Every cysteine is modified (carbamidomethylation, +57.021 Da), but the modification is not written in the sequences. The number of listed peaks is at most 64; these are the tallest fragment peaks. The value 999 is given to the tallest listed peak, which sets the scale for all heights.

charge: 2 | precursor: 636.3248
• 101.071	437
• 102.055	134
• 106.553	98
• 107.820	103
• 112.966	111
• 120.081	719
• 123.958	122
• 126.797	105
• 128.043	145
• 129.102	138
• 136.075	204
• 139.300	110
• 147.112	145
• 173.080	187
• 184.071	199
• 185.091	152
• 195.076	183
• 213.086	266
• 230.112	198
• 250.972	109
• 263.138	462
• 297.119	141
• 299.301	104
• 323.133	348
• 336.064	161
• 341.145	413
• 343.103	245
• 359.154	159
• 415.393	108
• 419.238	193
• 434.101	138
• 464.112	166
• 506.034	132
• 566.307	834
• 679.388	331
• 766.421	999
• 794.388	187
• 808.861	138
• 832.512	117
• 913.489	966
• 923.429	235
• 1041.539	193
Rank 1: ETQFSIFRPF 0.99
Share of listed intensity explained: 59%; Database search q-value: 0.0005; From protein: Uncharacterized protein LOC116308183 (LOC116308183, A0A6P8J372); Precursor neutral mass: 1270.635 Da; Termini: one end was not made by the enzyme
Peaks accounted for: 263.138 [y2 +PF]; 419.238 [y3 +R]; 566.307 [y4 +F]; 679.388 [y5 +I]; 766.421 [y6 +S]; 913.489 [y7 +F]; 1041.539 [y8 +Q]; 359.154 [b3 +ETQ]; 213.086 [b2-H2O]; 341.145 [b3-H2O]; 102.055 [a1]; 230.112 [internal TQ]; 101.071 [imm. Q]; 120.081 [imm. F]

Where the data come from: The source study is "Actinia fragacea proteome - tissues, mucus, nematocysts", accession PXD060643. Taxon: Actinia fragacea. Experimental condition: extract: SDT buffer protein extract, trypsin digest. Protein cleavage by trypsin. The data come from Q Exactive HF.